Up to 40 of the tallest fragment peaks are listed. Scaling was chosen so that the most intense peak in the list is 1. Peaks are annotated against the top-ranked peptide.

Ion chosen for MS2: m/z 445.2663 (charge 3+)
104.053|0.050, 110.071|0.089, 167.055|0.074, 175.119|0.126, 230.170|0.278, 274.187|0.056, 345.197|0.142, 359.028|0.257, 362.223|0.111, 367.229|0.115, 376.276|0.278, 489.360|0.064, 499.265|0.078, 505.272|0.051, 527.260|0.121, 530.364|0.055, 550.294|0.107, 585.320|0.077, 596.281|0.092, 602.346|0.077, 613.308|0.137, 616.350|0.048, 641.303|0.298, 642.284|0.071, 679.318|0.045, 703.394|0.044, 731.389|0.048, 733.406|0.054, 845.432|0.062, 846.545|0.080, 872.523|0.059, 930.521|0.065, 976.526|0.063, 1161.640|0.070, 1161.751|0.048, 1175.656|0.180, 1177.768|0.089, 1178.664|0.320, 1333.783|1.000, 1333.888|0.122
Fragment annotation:
- 376.28: y1 +K[TMT6plex]
- 489.36: y2 +I
- 602.35: b3 +[TMT6plex]-TRD
- 731.39: b4 +E
- 845.43: b5 +N
- 585.32: b3-NH3
- 703.39: a4
- 1333.78: precursor
- 230.17: whole tag
Candidate: [TMT6plex]-TRDENIK[TMT6plex]
Match confidence: fairly high
Modified residues: a TMT 6/10/11-plex tag on the N-terminus and a TMT 6/10/11-plex tag on K7
Molecular formula: C51[13C]8H102N14[15N]2O18
Error: +0.3 ppm
Intensity explained: 37%
Order not fixed by the main ion series: T1-D3

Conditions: This sample is of Homo sapiens origin. Sample conditions: material: esophageal biopsy; multiplexed: Barrett's esophagus, paired adjacent normal and non-Barrett's control biopsies. The proteins underwent trypsin digestion. Spectra from Q Exactive HF-X. Note that fragments of known charge are reported as if singly charged.